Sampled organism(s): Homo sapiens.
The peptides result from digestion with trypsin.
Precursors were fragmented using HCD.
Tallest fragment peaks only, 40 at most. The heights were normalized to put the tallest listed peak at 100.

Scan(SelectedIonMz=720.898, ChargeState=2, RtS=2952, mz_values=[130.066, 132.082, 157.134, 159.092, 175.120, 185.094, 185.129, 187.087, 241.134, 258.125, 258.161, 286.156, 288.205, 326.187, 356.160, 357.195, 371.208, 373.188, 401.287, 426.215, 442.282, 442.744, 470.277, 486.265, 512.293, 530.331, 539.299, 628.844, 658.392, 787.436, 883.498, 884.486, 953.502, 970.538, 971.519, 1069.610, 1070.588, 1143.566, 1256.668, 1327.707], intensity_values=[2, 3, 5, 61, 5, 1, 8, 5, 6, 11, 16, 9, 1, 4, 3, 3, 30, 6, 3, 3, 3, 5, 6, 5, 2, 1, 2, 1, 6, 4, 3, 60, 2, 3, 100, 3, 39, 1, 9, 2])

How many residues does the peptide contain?
Its length is 12 residues.

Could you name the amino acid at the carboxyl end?
R, that is, arginine.

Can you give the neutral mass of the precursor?
(m/z − 1.00728) × 2 = 1439.781 Da.

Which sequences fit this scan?
#1 IAWVSPQ[+0.9840]QELLR, probable

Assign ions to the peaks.
175.120 y1, 288.205 y2, 401.287 y3, 530.331 y4, 658.392 y5, 787.436 y6, 884.486 y7, 442.744 y7^2+, 971.519 y8, 486.265 y8^2+, 1070.588 y9, 1256.668 y10, 628.844 y10^2+, 1327.707 y11, 185.129 b2, 371.208 b3, 470.277 b4, 953.502 y8-H2O, 539.299 b5-H2O, 157.134 a2, 442.282 a4, 185.094 internal SP, 258.125 internal AW, 258.161 internal WV-CO, 286.156 internal WV, 357.195 internal AWV, 373.188 internal WVS, 159.092 immonium W

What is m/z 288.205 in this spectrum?
Ion y2 is the peak at m/z 288.205: the last 2 residues (LR), charge 1+.

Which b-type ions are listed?
b2, b3 and b4.